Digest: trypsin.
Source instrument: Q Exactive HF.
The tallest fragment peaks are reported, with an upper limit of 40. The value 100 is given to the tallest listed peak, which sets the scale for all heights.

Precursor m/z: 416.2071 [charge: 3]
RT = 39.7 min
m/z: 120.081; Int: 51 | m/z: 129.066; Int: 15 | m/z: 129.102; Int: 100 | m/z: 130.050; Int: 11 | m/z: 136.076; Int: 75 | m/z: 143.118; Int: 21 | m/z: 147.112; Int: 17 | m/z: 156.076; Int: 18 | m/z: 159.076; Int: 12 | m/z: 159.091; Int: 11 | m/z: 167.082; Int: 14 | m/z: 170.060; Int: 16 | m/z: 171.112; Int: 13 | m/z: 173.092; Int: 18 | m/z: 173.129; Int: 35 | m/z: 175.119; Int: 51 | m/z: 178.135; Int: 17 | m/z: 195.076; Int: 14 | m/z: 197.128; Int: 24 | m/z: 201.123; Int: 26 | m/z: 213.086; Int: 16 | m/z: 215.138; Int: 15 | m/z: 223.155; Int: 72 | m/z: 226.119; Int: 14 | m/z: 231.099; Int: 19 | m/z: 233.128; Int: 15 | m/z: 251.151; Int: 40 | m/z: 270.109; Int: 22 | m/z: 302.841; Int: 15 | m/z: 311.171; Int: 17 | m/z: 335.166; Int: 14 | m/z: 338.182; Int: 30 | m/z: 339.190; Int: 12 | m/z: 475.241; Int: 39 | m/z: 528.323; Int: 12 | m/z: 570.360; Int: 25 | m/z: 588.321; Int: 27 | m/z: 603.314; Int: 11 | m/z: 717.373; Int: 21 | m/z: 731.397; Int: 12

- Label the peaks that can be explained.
  * 175.12 = y1
* 338.18 = y2
* 475.24 = y3
* 588.32 = y4
* 717.37 = y5
* 231.10 = a2
* 136.08 = Imm-Y

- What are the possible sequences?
  EELGTELHYR - confident, 99%